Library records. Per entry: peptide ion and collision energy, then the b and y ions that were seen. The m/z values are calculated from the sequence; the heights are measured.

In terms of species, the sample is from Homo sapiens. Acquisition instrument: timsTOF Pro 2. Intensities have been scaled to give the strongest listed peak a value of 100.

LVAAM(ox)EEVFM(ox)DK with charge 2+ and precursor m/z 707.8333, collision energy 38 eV
284.197, 31 "b3"
556.244, 100 "y4"
655.312, 18 "y5"
760.355, 38 "b7"
784.355, 58 "y6"
913.397, 62 "y7"
1060.433, 30 "y8"
1131.470, 18 "y9"
1202.507, 30 "y10"

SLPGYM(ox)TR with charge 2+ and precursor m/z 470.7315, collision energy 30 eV
276.167, 32 "y2"
423.202, 28 "y3"
586.265, 23 "y4"
643.287, 55 "y5"
740.340, 100 "y6"

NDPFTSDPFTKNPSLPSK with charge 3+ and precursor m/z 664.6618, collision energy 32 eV
230.077, 66 "b2"
314.687, 97 "y6(2+)"
327.130, 50 "b3"
331.198, 73 "y3"
474.198, 45 "b4"
531.314, 57 "y5"
575.246, 44 "b5"
608.340, 100 "y11(2+)"
628.366, 27 "y6"
709.370, 62 "y13(2+)"
742.409, 35 "y7"
759.894, 63 "y14(2+)"
833.428, 37 "y15(2+)"
881.954, 52 "y16(2+)"
971.552, 30 "y9"
1215.673, 24 "y11"

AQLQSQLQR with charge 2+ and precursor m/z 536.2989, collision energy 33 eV
303.178, 57 "y2"
313.187, 28 "b3"
416.262, 37 "y3"
441.246, 51 "b4"
528.278, 58 "b5"
544.320, 100 "y4"
631.352, 91 "y5"
759.411, 69 "y6"
872.495, 72 "y7"
1000.553, 41 "y8"